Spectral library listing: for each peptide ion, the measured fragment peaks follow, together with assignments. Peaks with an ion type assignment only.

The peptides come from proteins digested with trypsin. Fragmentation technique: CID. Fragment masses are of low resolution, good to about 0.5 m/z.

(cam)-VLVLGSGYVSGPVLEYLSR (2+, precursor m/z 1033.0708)
[1219.5,0.21] = y11
[1121.4,0.47] = y10 iso1
[1120.4,0.56] = y10
[1071.5,0.15] = b11-H2O
[977.4,0.22] = y8 iso1
[976.5,0.28] = y8
[945.3,0.69] = b9
[898.4,1.00] = y17^2
[846.4,0.40] = b8
[818.3,0.14] = a8
[780.2,0.23] = y6
[667.2,0.23] = y5
[539.2,0.12] = b5
[538.2,0.11] = y4
How sure: probable